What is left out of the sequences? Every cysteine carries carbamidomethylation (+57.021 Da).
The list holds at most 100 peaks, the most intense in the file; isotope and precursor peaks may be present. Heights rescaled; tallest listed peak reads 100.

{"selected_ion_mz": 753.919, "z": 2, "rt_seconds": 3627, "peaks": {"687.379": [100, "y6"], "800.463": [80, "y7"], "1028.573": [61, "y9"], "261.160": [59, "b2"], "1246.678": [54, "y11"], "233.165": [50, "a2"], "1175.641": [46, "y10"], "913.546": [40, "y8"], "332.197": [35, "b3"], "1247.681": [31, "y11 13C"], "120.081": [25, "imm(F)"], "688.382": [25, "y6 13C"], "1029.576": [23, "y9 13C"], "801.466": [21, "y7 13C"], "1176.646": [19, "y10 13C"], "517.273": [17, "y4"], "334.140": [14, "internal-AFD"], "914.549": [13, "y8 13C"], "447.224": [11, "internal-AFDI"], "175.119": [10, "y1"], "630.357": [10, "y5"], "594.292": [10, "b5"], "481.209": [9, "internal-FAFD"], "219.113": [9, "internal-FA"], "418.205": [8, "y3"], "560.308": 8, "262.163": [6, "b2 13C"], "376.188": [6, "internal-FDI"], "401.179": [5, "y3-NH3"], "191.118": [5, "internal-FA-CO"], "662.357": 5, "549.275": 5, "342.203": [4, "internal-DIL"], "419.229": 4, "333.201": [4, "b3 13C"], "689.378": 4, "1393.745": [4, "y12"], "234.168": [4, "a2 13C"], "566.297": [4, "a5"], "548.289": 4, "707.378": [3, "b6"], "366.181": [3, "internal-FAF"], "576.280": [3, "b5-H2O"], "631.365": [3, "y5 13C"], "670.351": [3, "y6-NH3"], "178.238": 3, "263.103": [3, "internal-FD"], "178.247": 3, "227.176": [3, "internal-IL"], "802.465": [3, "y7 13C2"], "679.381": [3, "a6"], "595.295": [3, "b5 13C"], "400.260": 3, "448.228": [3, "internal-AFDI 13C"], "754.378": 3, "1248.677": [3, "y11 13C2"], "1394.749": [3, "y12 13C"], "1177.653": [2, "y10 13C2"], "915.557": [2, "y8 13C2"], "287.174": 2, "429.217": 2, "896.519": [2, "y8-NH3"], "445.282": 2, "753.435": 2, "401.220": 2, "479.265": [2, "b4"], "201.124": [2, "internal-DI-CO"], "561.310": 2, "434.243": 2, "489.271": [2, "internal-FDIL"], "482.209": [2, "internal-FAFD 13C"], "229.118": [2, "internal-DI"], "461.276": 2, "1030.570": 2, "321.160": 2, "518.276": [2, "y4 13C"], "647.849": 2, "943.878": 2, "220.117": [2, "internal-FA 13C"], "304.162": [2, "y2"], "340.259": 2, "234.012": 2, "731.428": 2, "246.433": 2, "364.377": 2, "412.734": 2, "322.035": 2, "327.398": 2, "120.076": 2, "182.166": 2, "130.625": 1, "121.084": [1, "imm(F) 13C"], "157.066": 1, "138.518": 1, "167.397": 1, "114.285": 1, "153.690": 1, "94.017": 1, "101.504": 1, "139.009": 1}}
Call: LFAFDILGLVNER
Assignment confidence: 99%
Runners-up: nothing close
Monoisotopic mass: 1505.8242 Da
Cleavages seen: 12 of 12
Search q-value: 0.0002
Organism: Prevotella intermedia
Measured neutral mass: 1505.823 Da
Residues the ladder does not order: none

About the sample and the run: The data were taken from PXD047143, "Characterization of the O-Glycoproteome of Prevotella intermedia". In terms of species, the sample is from Prevotella intermedia ATCC 25611 = DSM 20706. Sample details: strain: ATCC 25611. Digestion enzyme: trypsin. Acquired on Orbitrap Fusion Lumos with HCD.